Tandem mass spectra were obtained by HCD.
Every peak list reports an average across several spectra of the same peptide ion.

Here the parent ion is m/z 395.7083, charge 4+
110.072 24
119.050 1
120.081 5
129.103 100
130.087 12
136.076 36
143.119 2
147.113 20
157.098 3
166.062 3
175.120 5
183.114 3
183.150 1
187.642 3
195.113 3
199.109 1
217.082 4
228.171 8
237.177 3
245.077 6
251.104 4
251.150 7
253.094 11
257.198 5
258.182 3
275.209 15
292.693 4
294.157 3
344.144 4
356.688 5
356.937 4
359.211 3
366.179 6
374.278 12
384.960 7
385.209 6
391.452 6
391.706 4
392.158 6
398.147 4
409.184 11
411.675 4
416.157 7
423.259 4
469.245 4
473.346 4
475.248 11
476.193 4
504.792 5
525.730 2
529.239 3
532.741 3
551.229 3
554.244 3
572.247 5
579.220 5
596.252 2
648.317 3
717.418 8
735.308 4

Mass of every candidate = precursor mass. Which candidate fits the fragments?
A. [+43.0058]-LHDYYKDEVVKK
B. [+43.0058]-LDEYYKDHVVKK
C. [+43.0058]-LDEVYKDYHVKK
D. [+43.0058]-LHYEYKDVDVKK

Answer: A, [+43.0058]-LHDYYKDEVVKK. Matched b and y ions: 17 for A, 9 for B, 6 for C and 7 for D.

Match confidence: 0.99
Peak annotations:
* 110.072 = H immonium
* 129.103 = a1
* 130.087 = y1-NH3
* 136.076 = Y immonium
* 147.113 = y1
* 157.098 = b1
* 187.642 = y3++
* 217.082 = DE-CO internal
* 228.171 = VK internal
* 237.177 = y4++
* 245.077 = DE internal
* 253.094 = HD internal
* 257.198 = y2-H2O
* 258.182 = y2-NH3
* 275.209 = y2
* 292.693 = y5-H2O++
* 294.157 = b2
* 344.144 = DEV internal
* 356.688 = y11++++
* 356.937 = y11++++ isotope
* 359.211 = y6++
* 374.278 = y3
* 391.452 = precursor-NH3++++
* 391.706 = precursor-NH3++++ isotope
* 409.184 = b3
* 416.157 = HDY internal
* 423.259 = y7++
* 473.346 = y4
* 475.248 = y11+++
* 504.792 = y8++
* 554.244 = b8++
* 572.247 = b4
* 579.220 = HDYY internal
* 717.418 = y6
* 735.308 = b5